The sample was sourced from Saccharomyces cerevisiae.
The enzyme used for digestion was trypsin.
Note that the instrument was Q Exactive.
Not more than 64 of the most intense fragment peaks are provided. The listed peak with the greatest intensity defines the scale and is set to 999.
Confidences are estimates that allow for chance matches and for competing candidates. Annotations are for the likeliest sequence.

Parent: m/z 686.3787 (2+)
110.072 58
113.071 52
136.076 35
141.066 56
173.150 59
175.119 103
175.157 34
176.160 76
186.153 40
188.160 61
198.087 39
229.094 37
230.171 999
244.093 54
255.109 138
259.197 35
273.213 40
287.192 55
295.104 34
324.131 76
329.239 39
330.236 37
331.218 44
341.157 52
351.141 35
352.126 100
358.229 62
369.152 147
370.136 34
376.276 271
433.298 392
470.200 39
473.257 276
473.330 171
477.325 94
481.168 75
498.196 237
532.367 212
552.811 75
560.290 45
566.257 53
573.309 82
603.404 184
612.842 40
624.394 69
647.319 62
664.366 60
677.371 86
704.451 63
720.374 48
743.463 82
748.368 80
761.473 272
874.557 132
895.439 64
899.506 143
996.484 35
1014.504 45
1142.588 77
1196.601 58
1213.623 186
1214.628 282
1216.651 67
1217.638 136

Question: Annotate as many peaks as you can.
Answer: 376.276 (y1) | 477.325 (y2) | 624.394 (y3) | 899.506 (y6) | 287.192 (b1) | 358.229 (b2) | 473.257 (b3) | 560.290 (b4) | 647.319 (b5) | 748.368 (b6) | 895.439 (b7) | 996.484 (b8) | 259.197 (a1) | 330.236 (a2) | 720.374 (a6) | 677.371 (prec-H2O++) | 230.171 (cleaved tag)

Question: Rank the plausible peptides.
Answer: [TMT6plex]-GADSSTFTK[TMT6plex] (99%)

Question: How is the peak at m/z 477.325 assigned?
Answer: The identity of the m/z 477.325 peak is y2: the last 2 residues (TK), charge 1+.

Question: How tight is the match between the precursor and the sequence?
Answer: Using the theoretical m/z of 686.3796, one obtains an error of -1.4 ppm.

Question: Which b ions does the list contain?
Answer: b1, b2, b3, b4, b5, b6, b7 and b8.